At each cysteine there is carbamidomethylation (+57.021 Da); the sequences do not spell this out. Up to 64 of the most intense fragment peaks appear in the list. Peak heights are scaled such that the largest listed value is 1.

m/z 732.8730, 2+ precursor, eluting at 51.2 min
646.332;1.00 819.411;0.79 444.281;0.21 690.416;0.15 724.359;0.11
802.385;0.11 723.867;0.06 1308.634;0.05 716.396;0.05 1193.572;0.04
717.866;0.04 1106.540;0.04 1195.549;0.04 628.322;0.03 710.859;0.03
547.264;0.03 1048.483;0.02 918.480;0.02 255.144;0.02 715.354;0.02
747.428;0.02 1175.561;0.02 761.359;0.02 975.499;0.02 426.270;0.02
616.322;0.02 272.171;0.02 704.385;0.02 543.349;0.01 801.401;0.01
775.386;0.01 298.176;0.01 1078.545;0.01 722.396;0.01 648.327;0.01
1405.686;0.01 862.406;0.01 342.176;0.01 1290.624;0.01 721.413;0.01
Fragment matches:
255.144	y2-NH3
272.171	y2
342.176	y3-NH3
547.264	y5
628.322	y6-H2O
646.332	y6
704.385	b5
723.867	precursor-H2O++
724.359	precursor-NH3++
761.359	y7
801.401	b6-H2O
802.385	b6-NH3
819.411	b6
862.406	y8
918.480	b7
975.499	b8
1048.483	y9
1078.545	a9
1106.540	b9
1175.561	b10-H2O
1193.572	b10
1195.549	y10
1290.624	b11
1308.634	y11
Peptide: RLFWTDVGMSPR
Confidence: very high
Error: -2.0 ppm
Explained intensity: 80%
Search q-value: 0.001
Protein's organism: Mus musculus
Observed mass: 1463.731 Da
Residues the ladder does not order: none

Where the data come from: Sample: Mus musculus. The sample: genotype: humanized sickle cell disease (Townes); material: urinary exosomes. Proteins were proteolysed with trypsin. Which instrument and fragmentation? LTQ Orbitrap and CID.